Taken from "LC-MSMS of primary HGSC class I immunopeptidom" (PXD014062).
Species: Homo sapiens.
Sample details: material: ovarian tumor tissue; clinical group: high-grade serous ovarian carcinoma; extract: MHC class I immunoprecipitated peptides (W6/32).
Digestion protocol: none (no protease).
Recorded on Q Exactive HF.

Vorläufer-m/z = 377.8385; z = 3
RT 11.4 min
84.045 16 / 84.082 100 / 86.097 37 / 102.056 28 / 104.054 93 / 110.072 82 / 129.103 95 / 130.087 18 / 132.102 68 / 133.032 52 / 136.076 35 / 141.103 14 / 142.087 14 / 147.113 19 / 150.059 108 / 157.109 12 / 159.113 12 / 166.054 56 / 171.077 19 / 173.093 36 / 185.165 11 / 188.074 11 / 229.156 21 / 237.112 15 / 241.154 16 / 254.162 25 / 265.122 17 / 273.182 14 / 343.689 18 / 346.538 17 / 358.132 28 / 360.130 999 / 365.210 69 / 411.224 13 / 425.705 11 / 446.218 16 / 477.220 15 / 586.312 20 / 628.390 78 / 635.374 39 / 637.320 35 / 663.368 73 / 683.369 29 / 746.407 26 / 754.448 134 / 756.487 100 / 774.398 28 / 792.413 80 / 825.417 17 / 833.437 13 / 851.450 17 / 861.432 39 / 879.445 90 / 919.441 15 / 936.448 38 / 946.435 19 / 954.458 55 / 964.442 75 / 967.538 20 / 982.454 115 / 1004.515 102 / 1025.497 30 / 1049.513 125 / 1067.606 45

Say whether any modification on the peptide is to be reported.
None to report.

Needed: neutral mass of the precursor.
1130.494 Da [(m/z − 1.00728) × 3].

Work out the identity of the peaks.
150.059 [y1]; 254.162 [b2]; 663.368 [b6]; 792.413 [b7]; 879.445 [b8]; 982.454 [b9]; 774.398 [b7-H2O]; 861.432 [b8-H2O]; 964.442 [b9-H2O]; 635.374 [a6]; 851.450 [a8]; 954.458 [a9]; 84.045 [imm. E-H2O]; 84.082 [imm. K-NH3]; 102.056 [imm. E]; 104.054 [imm. M]; 110.072 [imm. H]

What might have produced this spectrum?
- RPSKGHESCM, probability 99%

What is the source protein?
Complement factor B (CFB, P00751), residues 503 to 512.

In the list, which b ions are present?
b2, b6, b7, b8 and b9.